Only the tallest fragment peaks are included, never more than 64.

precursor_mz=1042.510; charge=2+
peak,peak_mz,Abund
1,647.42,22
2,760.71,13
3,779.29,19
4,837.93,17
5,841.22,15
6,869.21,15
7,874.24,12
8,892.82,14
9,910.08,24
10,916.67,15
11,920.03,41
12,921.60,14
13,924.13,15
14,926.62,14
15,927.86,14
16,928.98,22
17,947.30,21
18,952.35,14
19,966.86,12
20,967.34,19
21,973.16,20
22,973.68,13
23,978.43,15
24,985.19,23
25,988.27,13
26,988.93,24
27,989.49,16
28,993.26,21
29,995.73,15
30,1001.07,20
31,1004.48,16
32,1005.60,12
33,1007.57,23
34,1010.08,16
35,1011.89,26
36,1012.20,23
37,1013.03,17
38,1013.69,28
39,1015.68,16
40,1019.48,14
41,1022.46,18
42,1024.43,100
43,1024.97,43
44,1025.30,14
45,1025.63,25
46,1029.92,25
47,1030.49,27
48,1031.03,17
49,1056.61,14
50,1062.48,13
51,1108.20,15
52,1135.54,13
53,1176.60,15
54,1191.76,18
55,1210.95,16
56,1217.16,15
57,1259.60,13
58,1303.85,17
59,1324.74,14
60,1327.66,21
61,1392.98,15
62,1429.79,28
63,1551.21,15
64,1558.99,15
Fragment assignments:
y6	647.42
b11	1324.74
y12	1429.79
Peptide matches:
1) (pyro)-QVDSIEYYTELINESVAK	weak
Measured neutral mass: 2083.005 Da

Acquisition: The material is from Arabidopsis thaliana. Recorded for this sample: strain: Col-0; material: seedlings; time: 12 days growth; extract: Strep-Tactin affinity purification of TST-AGO1 complexes. Peptides were produced with trypsin as the protease. Instrument = Orbitrap Fusion; fragmentation = CID. Fragments were measured at unit resolution, so match them within 0.5 m/z.